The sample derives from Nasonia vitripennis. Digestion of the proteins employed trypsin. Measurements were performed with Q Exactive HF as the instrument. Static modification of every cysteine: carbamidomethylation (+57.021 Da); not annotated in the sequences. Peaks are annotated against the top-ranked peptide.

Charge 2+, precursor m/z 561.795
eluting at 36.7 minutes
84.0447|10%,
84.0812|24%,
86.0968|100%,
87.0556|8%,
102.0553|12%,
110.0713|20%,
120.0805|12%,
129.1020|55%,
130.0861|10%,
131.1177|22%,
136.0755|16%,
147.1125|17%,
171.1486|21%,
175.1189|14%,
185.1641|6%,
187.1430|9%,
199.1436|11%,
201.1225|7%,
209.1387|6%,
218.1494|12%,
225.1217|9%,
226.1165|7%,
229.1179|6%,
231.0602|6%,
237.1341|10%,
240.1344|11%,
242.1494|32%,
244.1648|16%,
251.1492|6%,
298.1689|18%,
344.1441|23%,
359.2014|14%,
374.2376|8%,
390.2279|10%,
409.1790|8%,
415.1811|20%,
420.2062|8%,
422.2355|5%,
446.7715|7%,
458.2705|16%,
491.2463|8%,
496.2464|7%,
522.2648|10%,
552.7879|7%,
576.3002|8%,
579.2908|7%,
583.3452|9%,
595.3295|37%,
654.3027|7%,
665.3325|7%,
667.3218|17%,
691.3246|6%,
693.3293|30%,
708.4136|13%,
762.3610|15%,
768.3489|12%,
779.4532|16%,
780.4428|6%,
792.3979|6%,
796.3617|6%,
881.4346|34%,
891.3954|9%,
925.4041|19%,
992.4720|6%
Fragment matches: 175.1189 = y(1), 359.2014 = y(3), 458.2705 = y(4), 595.3295 = y(5), 298.1689 = y(5)^2+, 708.4136 = y(6), 779.4532 = y(7), 390.2279 = y(7)^2+, 446.7715 = y(8)^2+, 231.0602 = b(2), 344.1441 = b(3), 415.1811 = b(4), 552.7879 = precursor-H2O^2+, 86.0968 = immonium L/I, 110.0713 = immonium H
Proposed peptide: DDIAIHVSPR
Match confidence: probable, 90%
Modifications: none
Elemental formula: C48H79N15O16
Calculated mass: 1121.5829 Da
Matched intensity: 34%
Bond coverage: 7 of 9
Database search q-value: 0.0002
Taxon: Nasonia vitripennis
Precursor neutral mass: 1121.575 Da
Probable co-eluting peptide: HVGDLGNVEADSDGVAK, 3+, precursor 561.60. Ions: 147.1125 = y(1), 218.1494 = y(2), 237.1341 = b(2), 374.2376 = y(4), 409.1790 = b(4), 522.2648 = b(5), 576.3002 = y(6), 579.2908 = b(6), 691.3246 = y(7), 693.3293 = b(7), 762.3610 = y(8), 792.3979 = b(8), 992.4720 = b(10)